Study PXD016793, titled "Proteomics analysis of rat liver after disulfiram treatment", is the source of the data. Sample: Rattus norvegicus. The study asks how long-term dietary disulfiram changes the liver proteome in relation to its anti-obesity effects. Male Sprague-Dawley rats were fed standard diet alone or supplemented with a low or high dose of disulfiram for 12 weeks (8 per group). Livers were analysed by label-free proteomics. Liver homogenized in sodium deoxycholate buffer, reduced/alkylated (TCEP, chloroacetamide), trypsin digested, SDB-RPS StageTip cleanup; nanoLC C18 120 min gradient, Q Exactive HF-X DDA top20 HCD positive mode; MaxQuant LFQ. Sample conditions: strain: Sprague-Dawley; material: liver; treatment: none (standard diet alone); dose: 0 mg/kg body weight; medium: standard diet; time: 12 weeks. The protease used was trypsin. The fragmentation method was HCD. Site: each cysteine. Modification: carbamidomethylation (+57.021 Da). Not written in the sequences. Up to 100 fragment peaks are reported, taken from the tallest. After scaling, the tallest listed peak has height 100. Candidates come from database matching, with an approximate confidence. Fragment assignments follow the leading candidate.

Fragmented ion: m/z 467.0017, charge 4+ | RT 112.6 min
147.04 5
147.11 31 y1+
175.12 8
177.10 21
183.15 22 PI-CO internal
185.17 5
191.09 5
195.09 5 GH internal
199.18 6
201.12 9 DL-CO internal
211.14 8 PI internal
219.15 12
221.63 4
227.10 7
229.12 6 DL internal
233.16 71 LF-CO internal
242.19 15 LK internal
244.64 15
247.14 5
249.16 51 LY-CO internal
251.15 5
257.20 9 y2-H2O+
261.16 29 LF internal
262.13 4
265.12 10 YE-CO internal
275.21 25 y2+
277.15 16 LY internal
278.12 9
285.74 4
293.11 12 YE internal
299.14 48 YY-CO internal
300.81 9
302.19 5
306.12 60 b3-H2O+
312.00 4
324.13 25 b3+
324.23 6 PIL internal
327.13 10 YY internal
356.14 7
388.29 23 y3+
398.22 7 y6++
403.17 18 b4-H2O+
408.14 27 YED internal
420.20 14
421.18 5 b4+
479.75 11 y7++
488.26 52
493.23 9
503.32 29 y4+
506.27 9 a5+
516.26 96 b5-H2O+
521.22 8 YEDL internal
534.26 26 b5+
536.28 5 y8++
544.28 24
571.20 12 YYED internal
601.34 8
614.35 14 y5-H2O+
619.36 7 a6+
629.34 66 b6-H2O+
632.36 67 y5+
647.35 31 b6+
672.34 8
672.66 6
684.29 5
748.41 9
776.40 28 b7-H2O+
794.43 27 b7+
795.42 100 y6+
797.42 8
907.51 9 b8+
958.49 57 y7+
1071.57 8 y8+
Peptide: EGHPILFLYYEDLKK
Assignment confidence: near certain
Not ruled out: none close
Modified residues: none
Molecular formula: C90H133N19O24
Calculated mass: 1863.9771 Da
Backbone bonds with an ion: 12 of 14
Protein: Sulfotransferase 1B1 (Sult1b1, P52847)
Position in protein: 185-199
Measured neutral mass: 1863.978 Da